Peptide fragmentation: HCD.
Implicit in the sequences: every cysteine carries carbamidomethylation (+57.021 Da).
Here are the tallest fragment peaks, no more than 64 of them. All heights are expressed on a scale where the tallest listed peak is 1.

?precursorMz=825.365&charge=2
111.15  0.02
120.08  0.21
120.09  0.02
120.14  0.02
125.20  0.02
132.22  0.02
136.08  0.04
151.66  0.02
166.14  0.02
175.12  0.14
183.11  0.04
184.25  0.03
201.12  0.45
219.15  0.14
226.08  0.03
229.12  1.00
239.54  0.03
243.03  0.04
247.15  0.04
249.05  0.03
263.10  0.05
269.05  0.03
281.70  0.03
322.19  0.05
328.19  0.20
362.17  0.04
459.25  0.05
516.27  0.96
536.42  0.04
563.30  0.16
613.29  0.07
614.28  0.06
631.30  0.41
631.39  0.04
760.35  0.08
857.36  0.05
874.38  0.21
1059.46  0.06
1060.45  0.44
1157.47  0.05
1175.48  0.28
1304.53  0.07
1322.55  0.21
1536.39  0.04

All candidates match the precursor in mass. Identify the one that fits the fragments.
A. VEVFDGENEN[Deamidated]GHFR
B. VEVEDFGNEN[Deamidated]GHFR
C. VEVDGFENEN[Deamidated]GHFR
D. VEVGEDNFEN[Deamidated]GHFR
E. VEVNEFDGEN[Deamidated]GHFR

A fits best. For the b and y ions, the match counts are 12 for A, 10 for B, 10 for C, 9 for D and 9 for E.

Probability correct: 0.99
Fragment ions: immonium F at 120.08; y1 at 175.12; a2 at 201.12; int(VF-CO) at 219.15; b2 at 229.12; int(VF) at 247.15; int(FD) at 263.10; y2 at 322.19; b3 at 328.19; int(VFD) at 362.17; y3 at 459.25; y4 at 516.27; y5-NH3 at 614.28; y5 at 631.30; y6 at 760.35; y7-NH3 at 857.36; y7 at 874.38; y9 at 1060.45; y10-H2O at 1157.47; y10 at 1175.48; y11-H2O at 1304.53; y11 at 1322.55